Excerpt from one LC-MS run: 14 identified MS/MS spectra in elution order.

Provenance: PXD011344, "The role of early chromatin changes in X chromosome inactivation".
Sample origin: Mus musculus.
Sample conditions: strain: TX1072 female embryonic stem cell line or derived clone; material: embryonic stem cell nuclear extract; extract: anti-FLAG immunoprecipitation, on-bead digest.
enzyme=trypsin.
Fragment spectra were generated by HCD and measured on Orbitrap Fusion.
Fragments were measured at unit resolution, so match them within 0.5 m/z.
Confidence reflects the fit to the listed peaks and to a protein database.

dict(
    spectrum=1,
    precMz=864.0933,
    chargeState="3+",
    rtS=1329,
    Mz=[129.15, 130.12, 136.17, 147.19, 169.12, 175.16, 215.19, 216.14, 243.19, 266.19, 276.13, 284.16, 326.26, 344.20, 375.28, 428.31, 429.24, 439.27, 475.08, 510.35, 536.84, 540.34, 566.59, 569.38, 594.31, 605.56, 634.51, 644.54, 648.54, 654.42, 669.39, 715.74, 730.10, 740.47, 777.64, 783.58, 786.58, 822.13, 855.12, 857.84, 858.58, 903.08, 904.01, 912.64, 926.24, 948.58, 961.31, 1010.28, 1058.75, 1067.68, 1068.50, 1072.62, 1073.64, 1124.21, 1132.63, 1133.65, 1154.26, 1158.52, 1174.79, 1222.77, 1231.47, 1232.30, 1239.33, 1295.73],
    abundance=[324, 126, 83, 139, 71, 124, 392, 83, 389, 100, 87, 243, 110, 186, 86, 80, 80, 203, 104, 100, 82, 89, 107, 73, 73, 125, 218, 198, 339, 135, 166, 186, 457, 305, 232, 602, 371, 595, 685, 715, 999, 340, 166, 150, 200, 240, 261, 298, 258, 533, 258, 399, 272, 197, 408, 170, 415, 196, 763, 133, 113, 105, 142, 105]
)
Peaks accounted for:
ion	m/z
y1-18	129.15
immonium Y	136.17
y1	147.19
a2	215.19
b2	243.19
y2-18	266.19
y2	284.16
b3-18	326.26
b3	344.20
y7^2 or b4-18	439.27
y8^2	475.08
y9^2	510.35
y4	540.34
y11^2 or b11^2	648.54
y5	669.39
b12^2	730.10
y6	740.47
b13-18^2 or y20-18^3	777.64
y20^3	783.58
b13^2	786.58
b14^2	822.13
y15^2	903.08
b16^2	926.24
y8	948.58
y17^2	1010.28
y18-18^2	1058.75
y18^2	1067.68
y19^2	1124.21
y10	1132.63
y10 M+1	1133.65
b20^2	1154.26
b10	1158.52
y20^2	1174.79
b21^2	1222.77
y21^2	1239.33
y11 or b11	1295.73
Call: LETLDVDTRDHYLAAHAEQQHK (confident)
Precursor error: +0.3 ppm | Bond coverage: 15 of 21 | Organism: Mus musculus

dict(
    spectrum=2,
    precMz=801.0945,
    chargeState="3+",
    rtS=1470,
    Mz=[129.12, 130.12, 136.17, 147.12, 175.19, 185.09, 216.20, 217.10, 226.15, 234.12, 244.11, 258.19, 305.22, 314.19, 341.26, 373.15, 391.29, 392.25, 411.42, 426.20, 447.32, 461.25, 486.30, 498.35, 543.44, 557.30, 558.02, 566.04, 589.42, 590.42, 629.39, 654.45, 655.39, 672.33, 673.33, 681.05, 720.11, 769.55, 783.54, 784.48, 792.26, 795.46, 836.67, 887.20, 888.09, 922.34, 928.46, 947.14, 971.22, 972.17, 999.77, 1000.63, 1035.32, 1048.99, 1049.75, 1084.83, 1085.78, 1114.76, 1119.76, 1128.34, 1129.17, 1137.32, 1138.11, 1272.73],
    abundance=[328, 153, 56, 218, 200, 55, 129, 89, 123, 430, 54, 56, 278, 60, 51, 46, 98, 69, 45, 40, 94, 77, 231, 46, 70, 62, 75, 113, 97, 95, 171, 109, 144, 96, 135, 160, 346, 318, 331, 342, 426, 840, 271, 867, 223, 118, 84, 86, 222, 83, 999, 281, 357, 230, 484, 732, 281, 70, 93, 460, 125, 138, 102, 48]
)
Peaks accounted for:
ion	m/z
y1-18	129.12
y1	147.12
y2-18	216.20
y2	234.12
y3	305.22
b12^3	411.42
y5	461.25
b16^3	558.02
b11^2	566.04
y7	629.39
b13^2	681.05
prec-18^3	795.46
b16^2	836.67
b17^2	887.20
y19^2	922.34
b19^2	971.22
b20^2	999.77
b21^2	1048.99
y21^2	1049.75
b22^2	1084.83
b23^2	1128.34
Call: SESVRSPGSSRTEVLVTPAGVASK (confident)
Precursor error: +0.3 ppm | Bond coverage: 12 of 23 | Organism: Mus musculus

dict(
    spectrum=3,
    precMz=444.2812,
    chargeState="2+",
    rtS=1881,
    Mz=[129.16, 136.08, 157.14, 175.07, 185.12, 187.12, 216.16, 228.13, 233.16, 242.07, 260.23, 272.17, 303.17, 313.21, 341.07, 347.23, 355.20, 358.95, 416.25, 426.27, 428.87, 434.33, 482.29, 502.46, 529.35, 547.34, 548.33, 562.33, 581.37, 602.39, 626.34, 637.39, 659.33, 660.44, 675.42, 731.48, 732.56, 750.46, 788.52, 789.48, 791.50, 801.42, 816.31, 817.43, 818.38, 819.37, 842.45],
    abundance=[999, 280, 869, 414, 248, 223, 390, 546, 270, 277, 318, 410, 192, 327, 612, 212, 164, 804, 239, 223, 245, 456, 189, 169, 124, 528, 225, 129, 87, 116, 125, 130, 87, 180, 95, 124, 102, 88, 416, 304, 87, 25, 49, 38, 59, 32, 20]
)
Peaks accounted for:
ion	m/z
a2	129.16
b2	157.14
b3	228.13
y2	260.23
y3	347.23
y4-18	416.25
y4	434.33
y5-18	529.35
y5	547.34
y5 M+1	548.33
y6	660.44
y7	731.48
y8	788.52
Call: VGAIISSKI (confident)
Precursor error: -1.0 ppm | Bond coverage: 7 of 8 | Organism: Mus musculus

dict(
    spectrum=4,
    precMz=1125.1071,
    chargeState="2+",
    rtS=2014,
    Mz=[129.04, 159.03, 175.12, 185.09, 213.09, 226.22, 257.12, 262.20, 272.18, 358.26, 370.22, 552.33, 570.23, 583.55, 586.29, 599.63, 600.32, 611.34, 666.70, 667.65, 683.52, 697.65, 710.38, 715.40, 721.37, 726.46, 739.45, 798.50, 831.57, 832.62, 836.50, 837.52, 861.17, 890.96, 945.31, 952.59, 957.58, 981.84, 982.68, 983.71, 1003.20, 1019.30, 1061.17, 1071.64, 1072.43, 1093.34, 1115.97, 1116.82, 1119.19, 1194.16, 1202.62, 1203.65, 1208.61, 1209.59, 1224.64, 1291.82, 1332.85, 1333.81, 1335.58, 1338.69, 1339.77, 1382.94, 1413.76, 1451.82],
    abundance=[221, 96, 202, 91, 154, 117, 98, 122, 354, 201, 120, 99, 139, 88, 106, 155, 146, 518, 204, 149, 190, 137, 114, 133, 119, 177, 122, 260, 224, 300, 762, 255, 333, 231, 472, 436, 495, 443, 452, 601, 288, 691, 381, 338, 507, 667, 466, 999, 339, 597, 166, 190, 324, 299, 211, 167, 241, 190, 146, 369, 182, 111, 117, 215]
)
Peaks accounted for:
ion	m/z
y1-18	129.04
a2	185.09
b2	213.09
y2-18	226.22
b6-18	552.33
b6	570.23
y5	611.34
b7	683.52
y6-18	721.37
y13^2	726.46
y6	739.45
b8	798.50
y15-18^2	831.57
y7	836.50
y7 M+1	837.52
y16^2	890.96
y18^2	983.71
y19^2	1019.30
prec-18^2	1115.97
y11	1224.64
y12	1338.69
y12 M+1	1339.77
b14	1413.76
y13	1451.82
Call: VLAGQTLDINMAGEPKPNRPK (confident)
Precursor error: -0.1 ppm | Bond coverage: 11 of 20 | Organism: Mus musculus

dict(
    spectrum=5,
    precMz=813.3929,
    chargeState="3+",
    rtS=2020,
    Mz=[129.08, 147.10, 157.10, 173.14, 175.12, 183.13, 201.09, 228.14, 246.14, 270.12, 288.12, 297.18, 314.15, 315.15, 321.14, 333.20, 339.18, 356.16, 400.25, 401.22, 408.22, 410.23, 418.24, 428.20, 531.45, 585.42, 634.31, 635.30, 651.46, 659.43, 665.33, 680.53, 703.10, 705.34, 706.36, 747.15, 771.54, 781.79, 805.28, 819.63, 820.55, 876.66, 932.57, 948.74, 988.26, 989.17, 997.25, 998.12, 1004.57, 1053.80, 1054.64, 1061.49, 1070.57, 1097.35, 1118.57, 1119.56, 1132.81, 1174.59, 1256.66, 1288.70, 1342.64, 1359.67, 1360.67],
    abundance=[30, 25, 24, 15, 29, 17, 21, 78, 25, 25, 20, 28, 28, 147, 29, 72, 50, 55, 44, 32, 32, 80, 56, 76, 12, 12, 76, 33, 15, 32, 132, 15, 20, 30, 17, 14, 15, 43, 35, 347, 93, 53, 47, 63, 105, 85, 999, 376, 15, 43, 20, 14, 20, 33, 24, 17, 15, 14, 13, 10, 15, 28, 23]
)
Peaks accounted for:
ion	m/z
y1-18	129.08
b2-18	157.10
b2	175.12
b3-18	228.14
b3	246.14
b4-18	315.15
y3	321.14
b4	333.20
y4	408.22
y8^2	410.23
b5-18	428.20
y6	634.31
y6 M+1	635.30
y20^3	665.33
y7	705.34
y7 M+1	706.36
y16^2 or y8	819.63
y17^2	876.66
y9	932.57
y19^2	948.74
y20-18^2	988.26
y20^2	997.25
y21^2	1053.80
y22^2	1097.35
y11	1118.57
y11 M+1	1119.56
y13	1342.64
Call: SSASLPGSNPPTSHSVLNAPESCAK (confident)
Precursor error: +1.0 ppm | Bond coverage: 14 of 24 | Organism: Mus musculus

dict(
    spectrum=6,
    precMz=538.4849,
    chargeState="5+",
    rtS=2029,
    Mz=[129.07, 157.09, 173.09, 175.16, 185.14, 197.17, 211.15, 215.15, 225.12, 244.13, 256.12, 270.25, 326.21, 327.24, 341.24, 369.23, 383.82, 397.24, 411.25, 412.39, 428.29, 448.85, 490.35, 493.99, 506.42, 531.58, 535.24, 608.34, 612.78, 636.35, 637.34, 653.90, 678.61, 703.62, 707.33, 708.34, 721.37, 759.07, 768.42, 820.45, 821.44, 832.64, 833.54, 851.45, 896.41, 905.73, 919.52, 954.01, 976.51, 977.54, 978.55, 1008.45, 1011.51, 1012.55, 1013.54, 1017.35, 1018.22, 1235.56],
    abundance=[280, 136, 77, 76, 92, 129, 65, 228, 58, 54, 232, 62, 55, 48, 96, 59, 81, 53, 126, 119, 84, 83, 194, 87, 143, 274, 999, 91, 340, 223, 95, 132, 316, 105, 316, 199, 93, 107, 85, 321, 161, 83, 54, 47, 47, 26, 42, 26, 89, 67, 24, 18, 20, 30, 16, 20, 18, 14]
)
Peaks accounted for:
ion	m/z
y1-18	157.09
y1	175.16
a2	215.15
b2-18	225.12
y2-18	256.12
b3-18	326.21
b4-18	397.24
y3	411.25
y7^2	448.85
y8^2 or y13-18^3	506.42
prec-18^5	535.24
y18^3	678.61
y12^2	703.62
y19^3	721.37
y20^3 or y13-18^2	759.07
y6	768.42
y14^2	832.64
y8	1011.51
y10	1235.56
Call: ELTALKGALKEEVASHDQEVEHVR (confident)
Precursor error: +0.1 ppm | Bond coverage: 10 of 23 | Organism: Mus musculus

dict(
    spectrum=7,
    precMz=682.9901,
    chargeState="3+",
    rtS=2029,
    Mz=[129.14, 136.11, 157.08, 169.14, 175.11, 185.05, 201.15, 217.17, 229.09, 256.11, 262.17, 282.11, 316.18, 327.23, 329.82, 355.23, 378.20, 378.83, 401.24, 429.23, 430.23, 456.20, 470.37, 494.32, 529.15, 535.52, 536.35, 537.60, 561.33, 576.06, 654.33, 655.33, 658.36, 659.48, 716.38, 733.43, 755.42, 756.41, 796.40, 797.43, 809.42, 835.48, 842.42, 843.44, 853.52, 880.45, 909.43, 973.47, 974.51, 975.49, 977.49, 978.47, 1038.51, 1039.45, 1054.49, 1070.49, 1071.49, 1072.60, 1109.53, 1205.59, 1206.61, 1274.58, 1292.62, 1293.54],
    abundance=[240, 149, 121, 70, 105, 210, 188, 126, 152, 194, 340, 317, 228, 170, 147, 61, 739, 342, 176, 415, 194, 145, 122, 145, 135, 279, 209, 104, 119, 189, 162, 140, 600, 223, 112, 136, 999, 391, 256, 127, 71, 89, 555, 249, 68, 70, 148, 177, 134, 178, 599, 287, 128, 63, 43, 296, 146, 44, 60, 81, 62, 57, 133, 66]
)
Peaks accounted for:
ion	m/z
y1-18	157.08
y1	175.11
b3-17	256.11
y2	262.17
y6^2	329.82
y7^2	378.20
y4-18	456.20
y5	561.33
y19^3	654.33
y6	658.36
y6 M+1	659.48
b8-17	716.38
b8	733.43
y7	755.42
y7 M+1	756.41
y8	842.42
y8 M+1	843.44
y9	973.47
y9 M+1	974.51
b10	977.49
b10 M+1	978.47
y10	1070.49
y10 M+1	1071.49
b12	1205.59
b12 M+1	1206.61
b13-18	1274.58
b13	1292.62
b13 M+1	1293.54
Call: SKGSQGTSPFPMSPPSPDSR (confident)
Precursor error: +0.4 ppm | Bond coverage: 10 of 19 | Organism: Mus musculus

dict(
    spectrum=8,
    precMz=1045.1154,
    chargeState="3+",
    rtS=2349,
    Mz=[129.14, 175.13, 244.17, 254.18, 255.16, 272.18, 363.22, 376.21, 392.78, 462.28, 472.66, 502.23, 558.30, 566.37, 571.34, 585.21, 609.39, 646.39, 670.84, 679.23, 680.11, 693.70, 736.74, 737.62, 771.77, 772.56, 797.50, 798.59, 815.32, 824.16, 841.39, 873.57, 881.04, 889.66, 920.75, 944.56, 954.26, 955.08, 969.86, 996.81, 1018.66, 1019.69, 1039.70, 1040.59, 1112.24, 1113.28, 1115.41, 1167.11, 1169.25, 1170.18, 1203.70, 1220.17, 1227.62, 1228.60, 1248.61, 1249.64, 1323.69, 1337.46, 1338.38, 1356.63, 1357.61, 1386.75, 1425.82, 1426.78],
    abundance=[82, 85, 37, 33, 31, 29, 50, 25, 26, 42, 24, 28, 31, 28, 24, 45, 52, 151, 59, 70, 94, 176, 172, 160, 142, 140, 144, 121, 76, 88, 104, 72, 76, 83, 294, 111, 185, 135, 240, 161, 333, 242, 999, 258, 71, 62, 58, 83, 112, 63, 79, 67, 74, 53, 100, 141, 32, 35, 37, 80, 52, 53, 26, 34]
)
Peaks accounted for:
ion	m/z
y1	175.13
b2-18	254.18
b2	272.18
y3	363.22
y4	462.28
b6-17	571.34
y5	609.39
b14^2	693.70
b15^2	736.74
b16-18^2 or b16-17^2	771.77
y7	797.50
b17^2	824.16
b9	873.57
b18^2	889.66
b10	944.56
b19^2	954.26
b20^2	1018.66
b23^2	1169.25
b24-18^2	1203.70
y11	1227.62
y11 M+1	1228.60
b13	1248.61
y12	1356.63
y12 M+1	1357.61
Call: DRMGGAITAASCNHSSSMEEGEDSTFVTSR (confident)
Precursor error: +1.9 ppm | Bond coverage: 15 of 29 | Organism: Mus musculus

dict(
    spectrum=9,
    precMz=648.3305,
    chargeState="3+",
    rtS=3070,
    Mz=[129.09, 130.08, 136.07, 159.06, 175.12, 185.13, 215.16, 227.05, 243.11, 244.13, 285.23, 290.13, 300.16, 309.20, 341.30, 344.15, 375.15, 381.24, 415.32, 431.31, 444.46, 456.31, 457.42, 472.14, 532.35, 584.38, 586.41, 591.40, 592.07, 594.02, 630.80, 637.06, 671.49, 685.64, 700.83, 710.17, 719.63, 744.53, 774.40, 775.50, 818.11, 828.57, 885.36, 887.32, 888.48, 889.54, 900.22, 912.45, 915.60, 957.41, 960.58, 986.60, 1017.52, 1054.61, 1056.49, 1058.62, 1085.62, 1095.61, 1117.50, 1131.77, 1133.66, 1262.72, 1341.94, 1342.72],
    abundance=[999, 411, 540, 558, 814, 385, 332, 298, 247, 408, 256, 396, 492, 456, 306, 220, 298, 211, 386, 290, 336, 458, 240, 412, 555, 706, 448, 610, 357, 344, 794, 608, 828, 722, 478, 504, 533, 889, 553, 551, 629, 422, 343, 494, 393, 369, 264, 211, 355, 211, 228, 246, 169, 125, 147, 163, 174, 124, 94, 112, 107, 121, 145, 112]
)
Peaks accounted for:
ion	m/z
y1	175.12
y2	290.13
b3	309.20
b7^2 or y10^3	415.32
y7^2	444.46
b4	456.31
y4	532.35
y14^3	591.40
y12^2	744.53
y6	774.40
y13^2	818.11
b15^2	885.36
b8	957.41
y8	986.60
b9	1056.49
Call: NGHFFPEQVLNKIEDR (confident)
Precursor error: -0.0 ppm | Bond coverage: 9 of 15 | Organism: Mus musculus

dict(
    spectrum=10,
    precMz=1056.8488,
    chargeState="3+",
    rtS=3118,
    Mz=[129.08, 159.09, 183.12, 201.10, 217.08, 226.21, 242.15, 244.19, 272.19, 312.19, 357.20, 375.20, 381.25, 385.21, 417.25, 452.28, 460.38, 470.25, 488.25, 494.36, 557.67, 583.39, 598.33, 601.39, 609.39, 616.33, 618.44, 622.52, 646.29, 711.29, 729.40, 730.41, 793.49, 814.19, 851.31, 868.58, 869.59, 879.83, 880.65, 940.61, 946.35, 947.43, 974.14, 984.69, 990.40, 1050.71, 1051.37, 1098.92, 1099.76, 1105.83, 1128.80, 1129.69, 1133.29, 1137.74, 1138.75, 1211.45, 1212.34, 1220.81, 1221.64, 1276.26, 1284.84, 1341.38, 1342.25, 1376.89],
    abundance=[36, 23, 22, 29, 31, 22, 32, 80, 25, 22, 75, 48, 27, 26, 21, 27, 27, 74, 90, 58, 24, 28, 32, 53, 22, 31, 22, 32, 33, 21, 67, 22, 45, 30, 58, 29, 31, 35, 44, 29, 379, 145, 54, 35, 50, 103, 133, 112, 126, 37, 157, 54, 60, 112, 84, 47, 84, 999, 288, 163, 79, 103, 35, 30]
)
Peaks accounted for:
ion	m/z
y1-18	129.08
b2-18	183.12
b2	201.10
y2-18	226.21
y2	244.19
b3-18	312.19
y3	381.25
b4	417.25
b5-18	470.25
b5	488.25
y4	494.36
b6-18	583.39
b6	601.39
y5	609.39
y10^2	622.52
b7-18	711.29
b7	729.40
b7 M+1	730.41
y7	868.58
y19^2	1128.80
y21^2	1220.81
y22^2	1284.84
y23^2	1341.38
y24^2	1376.89
Call: ISESALQPSPPPRGDYDDEVFMKDLHPK (probable)
Precursor error: +0.4 ppm | Bond coverage: 12 of 27 | Organism: Mus musculus

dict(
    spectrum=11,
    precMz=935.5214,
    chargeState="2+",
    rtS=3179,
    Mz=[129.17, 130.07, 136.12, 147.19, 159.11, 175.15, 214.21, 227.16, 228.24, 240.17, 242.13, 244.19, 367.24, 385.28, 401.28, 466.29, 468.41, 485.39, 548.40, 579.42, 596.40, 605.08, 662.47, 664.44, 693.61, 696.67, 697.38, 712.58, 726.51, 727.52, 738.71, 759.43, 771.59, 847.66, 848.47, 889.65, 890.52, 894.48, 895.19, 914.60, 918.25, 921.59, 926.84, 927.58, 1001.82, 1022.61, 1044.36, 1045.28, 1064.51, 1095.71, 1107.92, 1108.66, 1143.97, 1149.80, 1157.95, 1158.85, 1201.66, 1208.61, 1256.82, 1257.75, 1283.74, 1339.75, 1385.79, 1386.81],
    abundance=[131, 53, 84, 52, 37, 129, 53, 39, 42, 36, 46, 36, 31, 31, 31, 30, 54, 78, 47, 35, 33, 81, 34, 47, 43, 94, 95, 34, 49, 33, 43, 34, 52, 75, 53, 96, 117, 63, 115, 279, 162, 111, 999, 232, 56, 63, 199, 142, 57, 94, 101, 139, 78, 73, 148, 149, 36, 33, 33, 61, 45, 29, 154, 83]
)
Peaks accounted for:
ion	m/z
y1	175.15
a2	214.21
b2	242.13
y4-17	401.28
b4-17	468.41
b4	485.39
b12^2	605.08
y6	662.47
y14^2	693.61
a7	712.58
y15^2	771.59
y8	889.65
prec-18^2	926.84
b11	1095.71
y12	1201.66
b12	1208.61
b13	1339.75
y14	1385.79
y14 M+1	1386.81
Call: QISRPSAAGINLMIGSVR (confident)
Precursor error: +1.5 ppm | Bond coverage: 9 of 17 | Organism: Mus musculus

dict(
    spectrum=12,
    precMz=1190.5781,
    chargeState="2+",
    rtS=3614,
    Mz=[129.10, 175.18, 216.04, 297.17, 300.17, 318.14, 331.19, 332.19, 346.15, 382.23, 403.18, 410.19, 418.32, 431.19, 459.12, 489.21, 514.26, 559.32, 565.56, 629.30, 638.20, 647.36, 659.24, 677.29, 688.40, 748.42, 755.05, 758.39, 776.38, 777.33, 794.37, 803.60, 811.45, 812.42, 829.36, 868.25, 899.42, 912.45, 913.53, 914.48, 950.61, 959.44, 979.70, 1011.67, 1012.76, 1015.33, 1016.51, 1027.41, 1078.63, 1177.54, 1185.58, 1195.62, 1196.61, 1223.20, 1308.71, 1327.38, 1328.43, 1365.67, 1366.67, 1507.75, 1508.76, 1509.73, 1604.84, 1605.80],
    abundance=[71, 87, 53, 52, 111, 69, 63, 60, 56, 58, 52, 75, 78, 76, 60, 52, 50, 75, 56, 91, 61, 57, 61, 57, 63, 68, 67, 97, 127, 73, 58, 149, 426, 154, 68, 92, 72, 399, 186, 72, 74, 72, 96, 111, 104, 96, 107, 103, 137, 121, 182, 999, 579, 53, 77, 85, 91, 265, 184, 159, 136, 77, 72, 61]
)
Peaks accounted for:
ion	m/z
y1	175.18
b3-18	300.17
b3	318.14
a4	403.18
y3	418.32
b4	431.19
y4	489.21
b6-18	629.30
b6	647.36
a7	748.42
b7-18	758.39
b7	776.38
b7 M+1	777.33
y8-17	794.37
y8	811.45
y8 M+1	812.42
y9	912.45
y9 M+1	913.53
b10	1015.33
y10	1027.41
y12-18	1177.54
b12	1185.58
y12	1195.62
y12 M+1	1196.61
y13	1308.71
y14	1365.67
y14 M+1	1366.67
y16	1507.75
y16 M+1	1508.76
y17	1604.84
y17 M+1	1605.80
Call: VSMLSEEPAAGLPADTPGPAANER (confident)
Precursor error: +1.7 ppm | Bond coverage: 14 of 23 | Organism: Mus musculus

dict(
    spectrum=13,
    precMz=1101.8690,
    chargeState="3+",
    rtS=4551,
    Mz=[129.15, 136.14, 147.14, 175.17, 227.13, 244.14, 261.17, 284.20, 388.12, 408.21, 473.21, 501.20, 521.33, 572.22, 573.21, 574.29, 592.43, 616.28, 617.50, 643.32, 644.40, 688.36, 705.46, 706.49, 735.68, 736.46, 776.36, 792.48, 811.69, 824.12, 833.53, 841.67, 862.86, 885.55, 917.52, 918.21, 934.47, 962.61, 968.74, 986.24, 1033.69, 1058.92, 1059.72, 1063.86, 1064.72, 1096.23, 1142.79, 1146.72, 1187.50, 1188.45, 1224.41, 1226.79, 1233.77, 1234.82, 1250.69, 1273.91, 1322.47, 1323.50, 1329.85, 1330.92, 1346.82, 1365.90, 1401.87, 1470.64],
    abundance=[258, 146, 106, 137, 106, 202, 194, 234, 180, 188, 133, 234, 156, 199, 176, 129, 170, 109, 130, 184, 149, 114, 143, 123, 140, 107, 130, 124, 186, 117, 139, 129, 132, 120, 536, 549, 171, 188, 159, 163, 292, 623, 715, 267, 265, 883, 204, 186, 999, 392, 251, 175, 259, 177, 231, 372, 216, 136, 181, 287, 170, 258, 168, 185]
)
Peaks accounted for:
ion	m/z
y1-18	129.15
y1	147.14
b2-17	227.13
b2	244.14
y2	261.17
y3	408.21
y4	521.33
y5	592.43
y11^2	617.50
y6	705.46
y15^2	811.69
y7	833.53
b17^2	885.55
y17^2	917.52
y8	962.61
y9	1033.69
y20^2	1058.92
y30^3	1063.86
prec-18^3	1096.23
y10	1146.72
b11	1187.50
b11 M+1	1188.45
y11	1233.77
y11 M+1	1234.82
y12-17	1329.85
y12	1346.82
b14	1470.64
Call: DQANEGRESAEPGEPDSSTLSLAEKLALFNK (confident)
Precursor error: -1.5 ppm | Bond coverage: 18 of 30 | Organism: Mus musculus

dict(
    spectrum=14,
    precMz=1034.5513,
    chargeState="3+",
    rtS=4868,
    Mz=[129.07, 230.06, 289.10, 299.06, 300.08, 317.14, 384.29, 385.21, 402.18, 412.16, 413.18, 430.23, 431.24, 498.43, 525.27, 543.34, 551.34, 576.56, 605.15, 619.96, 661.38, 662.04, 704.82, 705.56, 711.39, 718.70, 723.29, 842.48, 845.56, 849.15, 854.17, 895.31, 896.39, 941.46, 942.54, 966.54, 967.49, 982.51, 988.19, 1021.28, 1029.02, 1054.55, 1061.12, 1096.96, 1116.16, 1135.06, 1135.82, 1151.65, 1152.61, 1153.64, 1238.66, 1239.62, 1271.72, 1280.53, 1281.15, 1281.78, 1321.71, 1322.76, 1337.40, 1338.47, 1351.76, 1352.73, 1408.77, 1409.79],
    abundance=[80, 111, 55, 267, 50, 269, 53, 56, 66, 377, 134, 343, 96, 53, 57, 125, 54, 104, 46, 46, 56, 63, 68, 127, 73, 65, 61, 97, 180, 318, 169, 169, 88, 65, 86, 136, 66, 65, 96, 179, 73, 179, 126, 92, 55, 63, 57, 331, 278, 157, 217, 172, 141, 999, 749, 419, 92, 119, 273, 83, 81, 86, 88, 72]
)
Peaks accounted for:
ion	m/z
y1-18	129.07
b2	230.06
a3	289.10
b3-18	299.06
b3	317.14
a4	402.18
b4-18	412.16
b4	430.23
b4 M+1	431.24
b5-18	525.27
b5	543.34
y5	551.34
y11^2	576.56
y12^2	619.96
y7	711.39
y8	842.48
y24^3	854.17
y9	941.46
y10	1054.55
y11	1151.65
y11 M+1	1152.61
y12	1238.66
y12 M+1	1239.62
y24^2	1280.53
a12	1322.76
y13	1351.76
y13 M+1	1352.73
Call: DNSILPPLDKEKGETLLSPLVMCGPHGLK (probable)
Precursor error: +0.6 ppm | Bond coverage: 12 of 28 | Organism: Mus musculus